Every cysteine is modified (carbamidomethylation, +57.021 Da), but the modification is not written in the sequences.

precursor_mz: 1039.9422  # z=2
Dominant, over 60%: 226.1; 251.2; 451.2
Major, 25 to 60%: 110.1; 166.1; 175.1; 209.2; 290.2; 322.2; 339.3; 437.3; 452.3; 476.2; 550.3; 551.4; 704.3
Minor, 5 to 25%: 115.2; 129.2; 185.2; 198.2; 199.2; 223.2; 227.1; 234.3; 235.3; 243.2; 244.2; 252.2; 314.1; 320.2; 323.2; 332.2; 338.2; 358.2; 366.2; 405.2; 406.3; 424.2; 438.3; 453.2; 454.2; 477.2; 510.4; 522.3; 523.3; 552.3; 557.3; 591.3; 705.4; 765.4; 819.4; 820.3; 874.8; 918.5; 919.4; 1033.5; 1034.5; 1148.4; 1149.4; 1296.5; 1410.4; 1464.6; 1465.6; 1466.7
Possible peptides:
1. DSEPQINFDDVDLDADDR, probability 99%
Modified residues: none | Error: -0.7 ppm | Explained intensity: 21% | Bonds covered: 11 of 17 | Residues the ladder does not order: D1-E3, P4-Q5, I6-F8, D17-R18
Peaks accounted for:
| m/z | ion |
|---|---|
| 175.1 | y(1)+ or a(2)+ |
| 185.2 | b(2)-H2O+ |
| 290.2 | y(2)+ |
| 314.1 | b(3)-H2O+ |
| 332.2 | b(3)+ |
| 405.2 | y(3)+ |
| 476.2 | y(4)+ |
| 477.2 | y(4)+ M+1 |
| 557.3 | b(5)+ |
| 591.3 | y(5)+ |
| 704.3 | y(6)+ |
| 705.4 | y(6)+ M+1 |
| 819.4 | y(7)+ |
| 918.5 | y(8)+ |
| 1033.5 | y(9)+ |
| 1148.4 | y(10)+ |

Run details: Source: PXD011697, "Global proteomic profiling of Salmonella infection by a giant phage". Sample details: organism: Salmonella enterica serovar Typhimurium; material: cells; medium: M9CA medium with glucose. Proteins were proteolysed with trypsin. The instrument in this experiment was Orbitrap Fusion Lumos. MS2 resolution: low (0.5 m/z tolerance).